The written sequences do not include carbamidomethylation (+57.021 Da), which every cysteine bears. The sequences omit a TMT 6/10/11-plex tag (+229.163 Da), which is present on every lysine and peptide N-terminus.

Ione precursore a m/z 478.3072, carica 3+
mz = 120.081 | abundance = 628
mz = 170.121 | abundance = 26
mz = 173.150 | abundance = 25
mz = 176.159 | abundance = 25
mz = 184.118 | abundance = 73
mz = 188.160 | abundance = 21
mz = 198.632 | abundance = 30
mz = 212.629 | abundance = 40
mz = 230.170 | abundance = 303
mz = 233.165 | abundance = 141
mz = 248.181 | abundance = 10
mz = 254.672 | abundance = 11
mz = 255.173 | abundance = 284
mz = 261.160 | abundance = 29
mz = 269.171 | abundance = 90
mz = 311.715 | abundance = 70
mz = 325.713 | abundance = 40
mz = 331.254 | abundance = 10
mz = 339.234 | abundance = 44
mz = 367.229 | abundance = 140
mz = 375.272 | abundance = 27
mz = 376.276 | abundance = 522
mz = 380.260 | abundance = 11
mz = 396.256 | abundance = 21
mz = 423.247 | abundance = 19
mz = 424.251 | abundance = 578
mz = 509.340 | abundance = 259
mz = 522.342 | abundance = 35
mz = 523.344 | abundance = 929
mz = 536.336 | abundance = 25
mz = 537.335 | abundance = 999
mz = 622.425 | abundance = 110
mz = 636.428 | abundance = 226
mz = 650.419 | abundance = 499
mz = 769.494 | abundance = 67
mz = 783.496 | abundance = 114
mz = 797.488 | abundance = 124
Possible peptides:
1. HGLIFLFK (prob. 0.99)
Theoretical neutral mass: 1431.9008 Da
Error: -0.7 ppm
Matched intensity: 90%
Bond coverage: 7 of 7
Source protein: Ubiquitin carboxyl-terminal hydrolase isozyme L5 (UCHL5, Q9Y5K5)
Peptide ends: one end was not made by the enzyme
Ion assignments: 537.34 b3 | 523.34 y2 | 120.08 imm(F) | 424.25 b2 | 376.28 y1 | 650.42 b4 | 230.17 cleaved tag | 509.34 a3 | 636.43 y3 | 233.17 internal-IF-CO | 367.23 b1 | 797.49 b5 | 783.50 y4 | 622.43 a4 | 269.17 b3^2 | 184.12 b1^2 | 769.49 a5 | 339.23 a1 | 325.71 b4^2 | 212.63 b2^2 | 261.16 internal-IF | 396.26 a2

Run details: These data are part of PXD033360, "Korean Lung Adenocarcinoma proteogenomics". In terms of species, the sample is from Homo sapiens. Experimental condition: material: lung tissue; clinical group: never-smoker lung adenocarcinoma without EGFR or ALK alteration; extract: tryptic peptides, high-pH reversed-phase fraction, global proteome; fraction: 12. Digestion enzyme: trypsin. Instrument: Q Exactive, HCD.